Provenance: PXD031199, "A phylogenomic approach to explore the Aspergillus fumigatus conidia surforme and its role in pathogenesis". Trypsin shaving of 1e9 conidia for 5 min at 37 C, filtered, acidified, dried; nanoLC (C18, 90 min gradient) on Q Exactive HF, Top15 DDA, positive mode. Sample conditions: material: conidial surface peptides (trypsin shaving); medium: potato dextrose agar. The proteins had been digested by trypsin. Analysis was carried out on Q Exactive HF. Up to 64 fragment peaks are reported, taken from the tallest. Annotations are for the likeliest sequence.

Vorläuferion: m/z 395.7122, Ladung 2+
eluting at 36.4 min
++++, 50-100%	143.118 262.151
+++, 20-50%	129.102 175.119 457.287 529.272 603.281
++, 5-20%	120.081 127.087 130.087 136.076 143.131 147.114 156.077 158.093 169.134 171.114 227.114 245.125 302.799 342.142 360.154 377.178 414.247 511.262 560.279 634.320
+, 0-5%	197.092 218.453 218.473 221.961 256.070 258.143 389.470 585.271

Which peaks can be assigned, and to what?
* 143.118 = a2
* 158.093 = y1-NH3
* 171.114 = b2
* 175.119 = y1
* 245.125 = y2-NH3
* 258.143 = b3
* 262.151 = y2
* 360.154 = y3-NH3
* 377.178 = y3
* 414.247 = b4
* 511.262 = b5-H2O
* 529.272 = b5
* 603.281 = y5-NH3

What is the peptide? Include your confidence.
GISRDSR
Probability correct: 0.95

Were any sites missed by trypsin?
Number missed: 1, directly after R4.

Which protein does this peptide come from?
40S ribosomal protein S8 (CAN33_0050690, A0A505II67, Aspergillus niger), residues 189 to 195; number of other genes with the same peptide: 6.